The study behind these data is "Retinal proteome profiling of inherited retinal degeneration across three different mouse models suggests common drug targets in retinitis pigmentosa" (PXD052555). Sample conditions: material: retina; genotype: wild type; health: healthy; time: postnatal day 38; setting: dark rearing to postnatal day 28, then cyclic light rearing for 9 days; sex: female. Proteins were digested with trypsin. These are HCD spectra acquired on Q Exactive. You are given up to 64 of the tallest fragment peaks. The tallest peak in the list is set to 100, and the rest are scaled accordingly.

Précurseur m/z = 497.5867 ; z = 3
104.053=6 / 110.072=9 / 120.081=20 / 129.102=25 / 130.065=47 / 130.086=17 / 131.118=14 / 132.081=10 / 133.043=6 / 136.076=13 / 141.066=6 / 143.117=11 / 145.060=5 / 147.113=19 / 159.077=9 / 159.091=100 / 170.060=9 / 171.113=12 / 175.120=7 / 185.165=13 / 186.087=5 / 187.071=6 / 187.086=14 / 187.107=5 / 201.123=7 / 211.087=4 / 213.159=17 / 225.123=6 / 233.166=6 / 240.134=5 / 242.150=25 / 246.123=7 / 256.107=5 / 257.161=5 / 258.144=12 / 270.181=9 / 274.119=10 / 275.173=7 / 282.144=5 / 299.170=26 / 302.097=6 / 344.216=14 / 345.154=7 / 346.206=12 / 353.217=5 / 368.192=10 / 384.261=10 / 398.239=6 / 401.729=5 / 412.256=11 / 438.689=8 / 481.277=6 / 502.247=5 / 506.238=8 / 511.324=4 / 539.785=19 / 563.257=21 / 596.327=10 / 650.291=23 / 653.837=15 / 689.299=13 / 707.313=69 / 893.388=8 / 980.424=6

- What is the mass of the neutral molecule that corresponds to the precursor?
  Multiplying (m/z − 1.00728) by 3 gives a neutral mass of 1489.738 Da.

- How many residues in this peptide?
  Peptide length = 14 residues.

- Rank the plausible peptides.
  {"LQGIVSWGSGC[+57.0215]AQK": 0.99}

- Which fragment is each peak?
  129.10 y1-H2O, 130.09 y1-NH3, 133.04 immonium C(cam), 143.12 internal GI-CO, 145.06 internal GS, 147.11 y1, 159.09 immonium W, 171.11 internal GI, 185.17 internal IV-CO, 186.09 internal QG, 187.11 internal VS, 213.16 internal IV, 225.12 b2-NH3, 242.15 b2, 246.12 internal SW-CO, 256.11 internal SW-H2O, 257.16 y2-H2O, 258.14 y2-NH3, 270.18 internal GIV, 274.12 internal SW, 275.17 y2, 282.14 b3-NH3, 299.17 b3, 345.15 y7-H2O²⁺, 346.21 y3, 384.26 a4, 398.24 internal QGIV, 412.26 b4, 438.69 y8-NH3²⁺, 506.24 y4, 511.32 b5, 563.26 y5, 650.29 y6, 689.30 y7-H2O, 707.31 y7, 893.39 y8, 980.42 y9

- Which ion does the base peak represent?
  m/z 159.091 is labelled immonium W, which refers to the immonium ion of tryptophan.

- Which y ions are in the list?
  y1, y2, y3, y4, y5, y6, y7, y8 and y9.

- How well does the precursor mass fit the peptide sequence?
  From the calculated m/z, 497.5855, an error of +2.4 ppm follows.

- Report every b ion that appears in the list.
  b2, b3, b4 and b5.